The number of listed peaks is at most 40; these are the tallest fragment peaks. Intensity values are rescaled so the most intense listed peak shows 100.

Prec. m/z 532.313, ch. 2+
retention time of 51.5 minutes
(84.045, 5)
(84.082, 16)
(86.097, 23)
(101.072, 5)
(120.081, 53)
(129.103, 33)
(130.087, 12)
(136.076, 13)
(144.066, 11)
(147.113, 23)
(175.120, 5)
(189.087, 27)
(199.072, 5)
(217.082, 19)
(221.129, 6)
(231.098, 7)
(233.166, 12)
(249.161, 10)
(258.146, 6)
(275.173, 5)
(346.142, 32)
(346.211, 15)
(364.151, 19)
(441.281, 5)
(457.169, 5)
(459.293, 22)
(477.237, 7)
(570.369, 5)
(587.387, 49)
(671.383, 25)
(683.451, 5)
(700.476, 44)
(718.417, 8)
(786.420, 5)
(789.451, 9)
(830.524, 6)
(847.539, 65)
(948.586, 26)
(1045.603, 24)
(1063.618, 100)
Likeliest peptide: DTFIKIAQK, near certain
Monoisotopic mass: 1062.6073 Da
Explained intensity: 84%
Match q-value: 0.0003
Protein match: Exportin-1 (XPO1, O14980)
Protein's organism: Homo sapiens
Measured neutral mass: 1062.611 Da
Assignments: 84.045 is imm. Q-NH3 | 84.082 is imm. K-NH3 | 86.097 is imm. L/I | 101.072 is imm. Q | 120.081 is imm. F | 129.103 is y1-H2O | 130.087 is y1-NH3 | 147.113 is y1 | 189.087 is a2 | 199.072 is b2-H2O | 217.082 is b2 | 258.146 is y2-NH3 | 275.173 is y2 | 346.142 is b3-H2O | 346.211 is y3 | 364.151 is b3 | 441.281 is y4-H2O | 459.293 is y4 | 477.237 is b4 | 570.369 is y5-NH3 | 587.387 is y5 | 683.451 is y6-NH3 | 700.476 is y6 | 718.417 is b6 | 789.451 is b7 | 830.524 is y7-NH3 | 847.539 is y7 | 948.586 is y8 | 1063.618 is precursor

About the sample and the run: Species: Homo sapiens. Recorded for this sample: extract: MHC class I immunoprecipitated peptides. Data were acquired on peptides that had not been treated with a protease. Instrument of acquisition: orbitrap.